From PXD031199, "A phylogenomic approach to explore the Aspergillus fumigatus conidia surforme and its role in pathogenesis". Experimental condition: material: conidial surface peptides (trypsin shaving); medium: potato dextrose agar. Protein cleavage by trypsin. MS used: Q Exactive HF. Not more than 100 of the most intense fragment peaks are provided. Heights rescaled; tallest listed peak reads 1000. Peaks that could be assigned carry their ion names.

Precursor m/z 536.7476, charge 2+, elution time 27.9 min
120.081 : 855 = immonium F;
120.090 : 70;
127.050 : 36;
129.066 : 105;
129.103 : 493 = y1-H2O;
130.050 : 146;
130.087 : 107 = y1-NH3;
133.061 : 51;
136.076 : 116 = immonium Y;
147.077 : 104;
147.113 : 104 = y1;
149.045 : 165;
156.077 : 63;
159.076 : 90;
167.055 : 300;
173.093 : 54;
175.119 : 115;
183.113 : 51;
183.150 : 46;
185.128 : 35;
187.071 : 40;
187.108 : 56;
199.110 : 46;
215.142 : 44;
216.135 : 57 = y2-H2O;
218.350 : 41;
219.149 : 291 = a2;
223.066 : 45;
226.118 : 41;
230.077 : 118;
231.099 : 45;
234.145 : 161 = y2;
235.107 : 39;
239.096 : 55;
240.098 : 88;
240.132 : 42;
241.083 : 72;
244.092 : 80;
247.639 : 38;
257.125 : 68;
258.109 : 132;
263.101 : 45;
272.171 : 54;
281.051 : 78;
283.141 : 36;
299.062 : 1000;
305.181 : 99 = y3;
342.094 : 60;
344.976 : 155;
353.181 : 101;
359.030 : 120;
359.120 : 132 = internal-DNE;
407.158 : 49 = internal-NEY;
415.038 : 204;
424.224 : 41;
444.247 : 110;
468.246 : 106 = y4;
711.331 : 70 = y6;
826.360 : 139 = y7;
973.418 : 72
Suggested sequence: VFDNEYASK - 0.90
Molecular formula: C48H69N11O17
Precursor error: -6.2 ppm
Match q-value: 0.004
Precursor neutral mass: 1071.481 Da
Peptide ends: one end was not made by the enzyme
Order not fixed by the main ion series: V1-F2, N4-E5